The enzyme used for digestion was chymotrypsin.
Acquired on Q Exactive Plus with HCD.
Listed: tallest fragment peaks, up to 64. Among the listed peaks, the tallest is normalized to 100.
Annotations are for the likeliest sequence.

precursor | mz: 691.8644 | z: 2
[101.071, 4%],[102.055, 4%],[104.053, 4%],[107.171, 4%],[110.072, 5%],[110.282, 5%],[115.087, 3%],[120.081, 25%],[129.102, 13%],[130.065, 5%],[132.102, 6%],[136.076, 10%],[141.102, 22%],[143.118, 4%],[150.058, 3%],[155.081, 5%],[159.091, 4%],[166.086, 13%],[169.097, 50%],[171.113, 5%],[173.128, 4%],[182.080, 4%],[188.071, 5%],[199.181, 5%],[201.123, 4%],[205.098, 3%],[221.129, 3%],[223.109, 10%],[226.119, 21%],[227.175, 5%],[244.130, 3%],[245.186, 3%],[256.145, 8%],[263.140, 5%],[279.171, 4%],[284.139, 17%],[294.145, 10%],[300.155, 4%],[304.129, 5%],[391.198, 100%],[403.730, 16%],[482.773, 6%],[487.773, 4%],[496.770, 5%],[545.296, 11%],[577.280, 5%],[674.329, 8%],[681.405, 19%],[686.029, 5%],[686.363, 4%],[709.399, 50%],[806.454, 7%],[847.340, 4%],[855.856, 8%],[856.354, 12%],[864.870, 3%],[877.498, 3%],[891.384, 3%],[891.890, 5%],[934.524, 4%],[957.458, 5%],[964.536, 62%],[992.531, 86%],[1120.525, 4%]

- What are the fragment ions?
  166.086: y1 +F; 223.109: y2 +G; 294.145: y3 +A; 391.198: y4 +P; 577.280: y5 +W; 674.329: y6 +P; 709.399: b7; 806.454: b8 +P; 403.730: b8++; 992.531: b9 +W; 496.770: b9++; 545.296: b10++ +P; 205.098: y2-H2O; 681.405: a7; 964.536: a9; 141.102: int(PA-CO); 155.081: int(GP); 169.097: int(PA); 226.119: int(PAG); 256.145: int(PW-CO); 284.139: int(PW); 120.081: Imm-F; 159.091: Imm-W

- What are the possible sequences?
    SPRTGPLPWPAGF [0.99]

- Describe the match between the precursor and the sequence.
  The error is 0.0 ppm, given a calculated m/z of 691.8644.

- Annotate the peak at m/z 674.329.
  m/z 674.329 is identified as y6, representing the last 6 residues (PWPAGF), charge 1+.

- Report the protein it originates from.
  Lethal(2) giant larvae protein homolog 1 (LLGL1, Q15334), residues 575 to 587.

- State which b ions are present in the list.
  b7, b8, b9 and b10.